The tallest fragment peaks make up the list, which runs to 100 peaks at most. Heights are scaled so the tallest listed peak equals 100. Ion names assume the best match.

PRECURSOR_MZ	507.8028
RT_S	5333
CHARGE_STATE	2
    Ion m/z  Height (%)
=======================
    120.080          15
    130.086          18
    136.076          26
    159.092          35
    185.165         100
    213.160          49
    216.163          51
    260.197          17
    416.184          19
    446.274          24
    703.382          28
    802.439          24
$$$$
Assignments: y2 at 260.197, y3 at 446.274, y6 at 703.382, y7 at 802.439, b2 at 213.160, y1-17 at 130.086, a2 at 185.165, W immonium at 159.092
Suggested sequence: VLVAADWLK
Confidence: 0.99
Modifications: none; Elemental formula: C49H79N11O12; Precursor mass error: +0.1 ppm; Share of listed intensity explained: 73%; Bond coverage: 4 of 8; Protein match: NADH:ubiquinone reductase (non-electrogenic) (AFUA_1G11960, Q4WSQ8); Residues: 584-592; Protein's organism: Aspergillus fumigatus; Neutral mass: 1013.591 Da

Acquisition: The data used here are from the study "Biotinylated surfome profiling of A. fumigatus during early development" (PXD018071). The sample originates from Aspergillus fumigatus CEA10. Sample details: strain: CEA10; extract: SDS buffer extract. Digestion of the proteins employed trypsin. Spectra were acquired on Q Exactive HF.